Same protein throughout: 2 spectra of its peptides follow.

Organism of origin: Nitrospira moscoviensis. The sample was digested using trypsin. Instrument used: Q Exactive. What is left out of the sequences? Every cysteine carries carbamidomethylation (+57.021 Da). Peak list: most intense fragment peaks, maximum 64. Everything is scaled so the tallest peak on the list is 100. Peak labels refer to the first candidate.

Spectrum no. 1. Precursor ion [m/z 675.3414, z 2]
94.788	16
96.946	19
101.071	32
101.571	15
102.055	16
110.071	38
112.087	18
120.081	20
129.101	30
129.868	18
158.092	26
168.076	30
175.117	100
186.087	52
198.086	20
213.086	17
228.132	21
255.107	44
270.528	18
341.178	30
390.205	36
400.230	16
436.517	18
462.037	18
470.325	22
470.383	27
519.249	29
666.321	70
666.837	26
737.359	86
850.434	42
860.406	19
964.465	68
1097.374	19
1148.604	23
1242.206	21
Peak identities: y1 +R = 175.117, y3 +SQ = 390.205, y4 +E = 519.249, y5 +F = 666.321, y6 +A = 737.359, y7 +L = 850.434, y8 +N = 964.465, b2 +QG = 186.087, b2-18 = 168.076, b3-18 = 255.107, a1 = 101.071, a2 = 158.092, p-17^2+ = 666.837, int(IN) = 228.132, E immonium = 102.055, R-17 immonium = 112.087, F immonium = 120.081
Sequence: QGSINLAFESQR (near certain)

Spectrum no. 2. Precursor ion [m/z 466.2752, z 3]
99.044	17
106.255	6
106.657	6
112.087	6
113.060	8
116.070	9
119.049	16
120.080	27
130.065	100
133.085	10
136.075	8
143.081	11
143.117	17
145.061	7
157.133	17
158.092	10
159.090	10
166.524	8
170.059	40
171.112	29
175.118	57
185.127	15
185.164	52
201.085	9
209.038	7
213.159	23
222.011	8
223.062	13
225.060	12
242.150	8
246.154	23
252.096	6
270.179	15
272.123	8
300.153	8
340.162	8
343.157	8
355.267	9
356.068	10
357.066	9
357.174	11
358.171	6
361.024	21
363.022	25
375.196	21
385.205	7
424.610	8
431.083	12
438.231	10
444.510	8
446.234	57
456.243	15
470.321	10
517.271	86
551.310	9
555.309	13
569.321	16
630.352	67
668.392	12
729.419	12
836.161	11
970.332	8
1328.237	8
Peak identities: y1 +R = 175.118, y3 +AE = 375.196, y4 +A = 446.234, y5 +A = 517.271, y6 +I = 630.352, y7 +V = 729.419, b2 +LV = 213.159, b3 +G = 270.179, b6 +LAD = 569.321, b7 +V = 668.392, y1-17 = 158.092, y3-17 = 358.171, b6-18 = 551.310, a2 = 185.164, int(AA) = 143.081, int(GL-28) = 143.117, int(LA-28) = 157.133, int(GL) = 171.112, int(LA) = 185.127, int(AE) = 201.085, int(GLA) = 242.150, int(AAE) = 272.123, int(LAD) = 300.153, int(AAAE) = 343.157, int(GLAD) = 357.174, int(ADVV) = 385.205, R-17 immonium = 112.087
Sequence: LVGLADVVIAAAER (near certain)

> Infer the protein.
Type 2 DNA topoisomerase 6 subunit A (top6A, A0A0K2GCU4).

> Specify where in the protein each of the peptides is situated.
LVGLADVVIAAAER (15-28), QGSINLAFESQR (262-273).

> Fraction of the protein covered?
They cover 7% of the protein, 26 of its 367 residues.